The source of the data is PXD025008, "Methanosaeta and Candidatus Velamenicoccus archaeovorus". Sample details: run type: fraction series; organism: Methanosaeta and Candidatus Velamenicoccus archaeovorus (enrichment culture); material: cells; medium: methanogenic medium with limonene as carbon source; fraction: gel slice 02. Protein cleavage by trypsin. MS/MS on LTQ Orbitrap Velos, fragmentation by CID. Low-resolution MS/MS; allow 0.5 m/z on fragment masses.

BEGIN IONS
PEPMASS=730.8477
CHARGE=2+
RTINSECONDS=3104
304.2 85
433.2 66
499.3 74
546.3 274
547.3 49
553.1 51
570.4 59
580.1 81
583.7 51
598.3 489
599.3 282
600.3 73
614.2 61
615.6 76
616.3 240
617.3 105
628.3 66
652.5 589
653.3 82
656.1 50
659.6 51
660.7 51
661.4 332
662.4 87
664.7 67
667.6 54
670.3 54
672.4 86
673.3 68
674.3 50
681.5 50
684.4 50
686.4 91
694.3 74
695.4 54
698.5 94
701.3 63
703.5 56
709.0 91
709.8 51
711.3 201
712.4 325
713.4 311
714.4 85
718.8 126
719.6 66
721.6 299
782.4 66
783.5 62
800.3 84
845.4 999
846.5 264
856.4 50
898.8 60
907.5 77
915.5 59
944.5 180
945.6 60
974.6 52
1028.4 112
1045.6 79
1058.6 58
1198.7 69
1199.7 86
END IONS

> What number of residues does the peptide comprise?
Residues: 13.

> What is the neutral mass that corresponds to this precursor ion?
(m/z − 1.00728) × 2 = 1459.681 Da.

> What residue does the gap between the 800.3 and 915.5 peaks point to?
The spacing comes out at 115.2. That corresponds to aspartate (D), residue mass 115.0.

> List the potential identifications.
EADSNVIADLEER
Confidence: confident

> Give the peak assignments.
304.2 = y2, 433.2 = y3, 546.3 = y4, 661.4 = y5, 845.4 = y7, 944.5 = y8, 1058.6 = y9, 616.3 = b6, 800.3 = b8, 915.5 = b9, 1028.4 = b10, 499.3 = b5-H2O, 598.3 = b6-H2O, 711.3 = b7-H2O, 712.4 = b7-NH3, 782.4 = b8-H2O, 547.3 = y4 13C, 617.3 = b6 13C, 662.4 = y5 13C, 846.5 = y7 13C, 945.6 = y8 13C

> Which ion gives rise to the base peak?
m/z 845.4 is identified as y7, representing the last 7 residues (IADLEER), charge 1+.

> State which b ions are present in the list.
b6, b8, b9 and b10.

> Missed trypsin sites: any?
There are none.

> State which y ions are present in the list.
y2, y3, y4, y5, y7, y8 and y9.